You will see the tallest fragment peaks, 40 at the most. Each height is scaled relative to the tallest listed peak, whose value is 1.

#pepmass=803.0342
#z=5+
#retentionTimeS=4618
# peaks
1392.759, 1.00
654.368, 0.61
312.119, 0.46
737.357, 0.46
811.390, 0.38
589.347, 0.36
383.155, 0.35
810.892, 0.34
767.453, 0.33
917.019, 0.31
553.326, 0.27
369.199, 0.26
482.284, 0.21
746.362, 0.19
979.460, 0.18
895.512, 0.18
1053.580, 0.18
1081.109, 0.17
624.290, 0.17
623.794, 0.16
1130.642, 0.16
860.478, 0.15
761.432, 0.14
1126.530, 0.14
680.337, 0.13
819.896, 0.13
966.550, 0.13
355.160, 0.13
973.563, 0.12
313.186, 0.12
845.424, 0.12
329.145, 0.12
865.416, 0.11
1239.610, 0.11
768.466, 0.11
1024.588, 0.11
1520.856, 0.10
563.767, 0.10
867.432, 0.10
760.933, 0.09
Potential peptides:
- QEAALGAGAAHSEALNFIVNTILAQKPELSAQLTAIGHR: 0.90
Calculated mass: 4010.1338 Da | Share of listed intensity explained: 82% | Bond coverage: 18 of 38 | Species: Escherichia coli | Precursor neutral mass: 4010.135 Da | Residues whose order the peaks leave open: Q1-A3, A4-N16, N20-T21, A24-Q25, P27-L29, G37-R39
Peak identities: y3 (369.20), y4 (482.28), y5 (553.33), y6 (654.37), y7 (767.45), y8 (895.51), y9 (966.55), y10 (1053.58), y13 (1392.76), y14 (1520.86), y14^2 (760.93), y16^2 (860.48), y17^2 (917.02), y18^2 (973.56), y20^2 (1081.11), y21^2 (1130.64), b3 (329.15), b16^2 (746.36), b17^2 (819.90), b3-17 (312.12), b4-17 (383.16), b8-18 (680.34), b14-18^2 (623.79), b16-18^2 (737.36), b17-18^2 (810.89), b17-17^2 (811.39), b18-18^2 (867.43), internal LAQ (313.19), y14^2 M+1 (761.43)

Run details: Source species: Escherichia coli. Digestion was done with trypsin. Instrument = Q Exactive; fragmentation = HCD.